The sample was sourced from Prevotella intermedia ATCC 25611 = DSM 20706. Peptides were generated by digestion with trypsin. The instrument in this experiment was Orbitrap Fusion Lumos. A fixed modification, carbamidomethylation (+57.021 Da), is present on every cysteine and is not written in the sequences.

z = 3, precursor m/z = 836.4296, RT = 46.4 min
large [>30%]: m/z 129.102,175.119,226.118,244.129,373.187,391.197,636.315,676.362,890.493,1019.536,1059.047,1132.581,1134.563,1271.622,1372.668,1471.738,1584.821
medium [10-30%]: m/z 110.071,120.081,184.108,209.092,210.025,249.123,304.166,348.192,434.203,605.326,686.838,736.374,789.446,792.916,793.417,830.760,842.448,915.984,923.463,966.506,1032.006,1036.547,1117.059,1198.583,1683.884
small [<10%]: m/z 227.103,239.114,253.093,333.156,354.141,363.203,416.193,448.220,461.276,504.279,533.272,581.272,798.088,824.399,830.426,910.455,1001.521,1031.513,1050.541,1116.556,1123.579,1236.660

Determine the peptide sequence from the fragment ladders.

With a charge of 3+, the precursor at m/z 836.4296 amounts to 2506.267 Da as a neutral molecule.

y series from the C-terminal end, starting value H2O + H+ (19.018):
y1 175.119: +156.101 = R
y? 504.279: +329.160 = a gap that this step does not resolve
y? 605.326: +101.047 = T
y? 676.362: +71.036 = A
y? 789.446: +113.084 = L/I
y? 890.493: +101.047 = T
y? 1019.536: +129.043 = E
y? 1134.563: +115.027 = D
y? 1271.622: +137.059 = H
y? 1372.668: +101.046 = T
y? 1471.738: +99.070 = V
y? 1584.821: +113.083 = L/I
y? 1683.884: +99.063 = V
Between the last y ion and the whole peptide (MH+): 823.39 = a gap that this step does not resolve

We read the b series from the N-terminus, starting from a proton (1.007):
b2 244.129: +243.122 = a gap that may be D + K, or R + S (this step gives no order)
b3 391.197: +147.068 = F
b4 448.220: +57.023 = G
b? 824.399: +376.179 = a gap that this step does not resolve
b? 923.463: +99.064 = V
b? 1036.547: +113.084 = L/I
b? 1236.660: +200.113 = a gap that may be L/I + S, or T + V (this step gives no order)

Combined: <gap 243.122>FG<gap 376.179>VLVTHDETLAT<gap 329.160>R. These steps give only the mass of each gap. L is written for L/I.

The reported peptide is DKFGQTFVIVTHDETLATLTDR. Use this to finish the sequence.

243.122: DK, 243.122 by calculation
376.179: QTF, 376.175 by calculation
329.160: LTD, 329.159 by calculation
The peptide's calculated mass is 2506.270 Da.

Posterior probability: 0.99
Peak annotations: {"110.071": "Imm-H", "120.081": "Imm-F", "175.119": "y1+", "226.118": "b2-H2O+", "227.103": "b2-NH3+", "239.114": "internal TH", "244.129": "b2+", "249.123": "internal TF", "253.093": "internal HD", "333.156": "internal FGQ", "348.192": "internal TFV", "354.141": "internal THD", "363.203": "a3+", "373.187": "b3-H2O+", "391.197": "b3+", "434.203": "internal FGQT", "448.220": "b4+", "461.276": "internal TFVI", "504.279": "y4+", "605.326": "y5+", "636.315": "y11++", "676.362": "y6+", "686.838": "y12++", "736.374": "y13++", "789.446": "y7+", "792.916": "y14++", "793.417": "y14++ isotope", "798.088": "y21+++", "824.399": "b7+", "830.426": "parent-H2O+++", "830.760": "parent-NH3+++", "842.448": "y15++", "890.493": "y8+", "915.984": "y16++", "923.463": "b8+", "966.506": "y17++", "1001.521": "y9-H2O+", "1019.536": "y9+", "1036.547": "b9+", "1050.541": "b19-NH3++", "1059.047": "b19++", "1116.556": "y10-H2O+", "1123.579": "y20-H2O++", "1132.581": "y20++", "1134.563": "y10+", "1236.660": "b11+", "1271.622": "y11+", "1372.668": "y12+", "1471.738": "y13+", "1584.821": "y14+", "1683.884": "y15+"}